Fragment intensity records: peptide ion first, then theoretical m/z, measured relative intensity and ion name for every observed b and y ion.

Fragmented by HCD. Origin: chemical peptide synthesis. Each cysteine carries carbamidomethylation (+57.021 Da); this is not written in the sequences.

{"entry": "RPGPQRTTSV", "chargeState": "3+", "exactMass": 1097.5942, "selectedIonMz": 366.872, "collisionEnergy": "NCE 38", "mz_values": [118.086, 205.118, 254.161, 268.651, 311.183, 346.190, 346.701, 397.225, 408.235, 447.749, 536.294, 563.315, 691.373, 894.490], "intensity_values": [569, 140, 999, 20, 440, 20, 210, 100, 90, 100, 240, 50, 70, 50], "ion": ["y1", "y2", "b2", "b5++", "b3", "y6++", "b6++", "b7++", "b4", "b8++", "b5", "y5", "y6", "b8"]}

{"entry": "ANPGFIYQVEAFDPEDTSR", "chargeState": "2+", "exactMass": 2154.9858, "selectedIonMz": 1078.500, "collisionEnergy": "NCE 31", "mz_values": [175.119, 186.087, 262.151, 340.162, 363.199, 478.226, 487.230, 600.314, 704.321, 763.377, 819.348, 891.436, 966.416, 985.960, 990.504, 1037.453, 1166.496, 1265.564, 1393.623, 1556.686, 1669.770], "intensity_values": [30, 50, 30, 70, 170, 60, 120, 100, 999, 40, 150, 30, 130, 120, 30, 180, 210, 150, 80, 90, 20], "ion": ["y1", "b2", "y2", "b4", "y3", "y4", "b5", "b6", "y6", "b7", "y7", "b8", "y8", "y17++", "b9", "y9", "y10", "y11", "y12", "y13", "y14"]}

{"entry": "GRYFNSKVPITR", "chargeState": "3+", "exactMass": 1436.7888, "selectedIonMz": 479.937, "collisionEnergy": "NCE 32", "mz_values": [175.119, 214.130, 243.655, 276.167, 377.193, 389.251, 476.754, 486.303, 524.262, 525.280, 585.372, 638.305, 713.467, 725.337, 853.432, 952.500], "intensity_values": [90, 20, 160, 50, 20, 40, 240, 999, 50, 10, 170, 160, 30, 180, 160, 30], "ion": ["y1", "b2", "y4++", "y2", "b3", "y3", "b8++", "y4", "b4", "b9++", "y5", "b5", "y6", "b6", "b7", "b8"]}

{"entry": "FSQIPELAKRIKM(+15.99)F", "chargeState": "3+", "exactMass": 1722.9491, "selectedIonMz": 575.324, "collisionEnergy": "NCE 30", "mz_values": [166.086, 235.108, 313.122, 363.166, 476.250, 511.813, 576.334, 624.860, 681.402, 745.432, 788.948, 909.534, 1022.618, 1151.661, 1248.713], "intensity_values": [110, 130, 50, 140, 40, 30, 130, 999, 240, 210, 330, 20, 40, 30, 100], "ion": ["y1", "b2", "y2", "b3", "b4", "y8++", "y9++", "y10++", "y11++", "y12++", "y13++", "y7", "y8", "y9", "y10"]}

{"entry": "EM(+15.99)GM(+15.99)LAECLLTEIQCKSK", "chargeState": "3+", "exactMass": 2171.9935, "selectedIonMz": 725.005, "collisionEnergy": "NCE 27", "mz_values": [147.113, 234.145, 277.085, 325.668, 334.107, 362.240, 382.210, 446.731, 481.142, 497.255, 522.270, 553.797, 610.339, 650.329, 665.263, 690.355, 754.876, 763.413, 790.395, 794.306, 846.937, 892.456, 920.454, 948.965, 954.337, 993.503, 1067.421, 1106.587, 1219.672, 1379.702, 1508.745, 1579.782], "intensity_values": [80, 70, 100, 10, 20, 30, 30, 30, 10, 120, 100, 110, 40, 130, 20, 170, 480, 130, 999, 30, 759, 140, 70, 619, 40, 380, 50, 160, 40, 20, 20, 10], "ion": ["y1", "y2", "b2", "y5++", "b3", "y3", "y6++", "y7++", "b4", "y8++", "y4", "y9++", "y10++", "y5", "b6", "y11++", "y12++", "y6", "y13++", "b7", "y14++", "y7", "y15++", "y16++", "b8", "y8", "b9", "y9", "y10", "y11", "y12", "y13"]}

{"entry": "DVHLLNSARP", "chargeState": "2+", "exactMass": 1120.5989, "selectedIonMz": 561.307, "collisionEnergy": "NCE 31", "mz_values": [116.071, 215.103, 272.172, 343.209, 352.162, 430.241, 454.259, 465.246, 503.775, 544.284, 578.330, 657.368, 692.373, 770.452, 779.405, 907.511], "intensity_values": [70, 10, 20, 20, 689, 80, 999, 250, 200, 320, 60, 719, 20, 679, 20, 90], "ion": ["y1", "b2", "y2", "y3", "b3", "y4", "y8++", "b4", "b9++", "y5", "b5", "y6", "b6", "y7", "b7", "y8"]}